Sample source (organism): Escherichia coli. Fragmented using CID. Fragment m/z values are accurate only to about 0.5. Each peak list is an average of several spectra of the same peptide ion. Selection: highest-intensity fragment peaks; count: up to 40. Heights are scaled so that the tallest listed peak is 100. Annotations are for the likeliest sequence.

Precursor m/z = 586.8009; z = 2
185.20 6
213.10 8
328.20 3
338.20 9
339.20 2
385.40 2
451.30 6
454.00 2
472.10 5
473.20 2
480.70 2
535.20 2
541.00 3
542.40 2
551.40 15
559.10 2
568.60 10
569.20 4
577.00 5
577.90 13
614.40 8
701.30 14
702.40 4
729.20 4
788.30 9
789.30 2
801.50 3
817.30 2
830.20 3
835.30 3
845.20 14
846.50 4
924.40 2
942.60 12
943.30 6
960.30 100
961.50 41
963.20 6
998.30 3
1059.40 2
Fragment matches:
y2 +YR: 338.20
y3 +L: 451.30
y4 +Y: 614.40
y5 +S: 701.30
y6 +S: 788.30
y7 +G: 845.20
y8 +D: 960.30
y8++: 480.70
y9 +V: 1059.40
b2 +LV: 213.10
b3 +D: 328.20
b5 +GS: 472.10
b8 +SYL: 835.30
b9 +Y: 998.30
y8-NH3: 943.30
b5-H2O: 454.00
b8-H2O: 817.30
a2: 185.20
precursor-H2O++: 577.90
b5 13C: 473.20
y5 13C: 702.40
y6 13C: 789.30
Top candidate: LVDGSSYLYR (prob. 0.99)
Modifications: none
Monoisotopic mass: 1171.5873 Da
Matched intensity: 65%
Bonds covered: 9 of 9
Protein match: DNA polymerase I (polA, P00582)
Residues: 11-20
Order not shown by the fragments: none